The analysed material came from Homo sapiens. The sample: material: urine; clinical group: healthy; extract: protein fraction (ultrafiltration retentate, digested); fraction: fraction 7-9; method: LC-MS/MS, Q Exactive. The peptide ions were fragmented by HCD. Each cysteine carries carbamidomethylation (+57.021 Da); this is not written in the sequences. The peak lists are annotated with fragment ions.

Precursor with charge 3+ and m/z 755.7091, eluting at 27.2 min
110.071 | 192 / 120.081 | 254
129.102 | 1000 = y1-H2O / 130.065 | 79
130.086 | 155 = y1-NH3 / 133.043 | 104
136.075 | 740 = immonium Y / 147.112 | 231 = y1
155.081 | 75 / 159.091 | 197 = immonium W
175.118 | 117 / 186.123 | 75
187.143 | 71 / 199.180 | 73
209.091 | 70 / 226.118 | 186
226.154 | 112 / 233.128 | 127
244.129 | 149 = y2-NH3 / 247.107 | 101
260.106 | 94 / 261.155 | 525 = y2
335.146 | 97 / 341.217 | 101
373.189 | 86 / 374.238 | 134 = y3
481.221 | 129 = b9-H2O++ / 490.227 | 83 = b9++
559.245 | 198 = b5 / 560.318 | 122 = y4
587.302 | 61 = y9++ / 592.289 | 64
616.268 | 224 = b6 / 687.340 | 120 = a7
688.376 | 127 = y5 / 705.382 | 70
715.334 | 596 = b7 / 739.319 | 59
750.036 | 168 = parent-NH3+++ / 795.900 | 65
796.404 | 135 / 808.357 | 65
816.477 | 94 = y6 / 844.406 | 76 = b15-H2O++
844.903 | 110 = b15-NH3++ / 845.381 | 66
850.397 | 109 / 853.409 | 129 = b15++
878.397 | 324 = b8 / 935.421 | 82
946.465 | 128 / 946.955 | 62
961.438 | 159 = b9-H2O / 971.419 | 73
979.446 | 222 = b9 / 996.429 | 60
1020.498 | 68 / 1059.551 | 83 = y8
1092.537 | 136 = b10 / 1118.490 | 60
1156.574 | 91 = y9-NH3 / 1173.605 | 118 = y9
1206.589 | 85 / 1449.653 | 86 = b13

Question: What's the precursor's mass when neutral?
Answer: Multiplying (m/z − 1.00728) by 3 gives a neutral mass of 2264.105 Da.

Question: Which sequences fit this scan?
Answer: RTEGDGVYTLNNEKQWINK, probability 0.90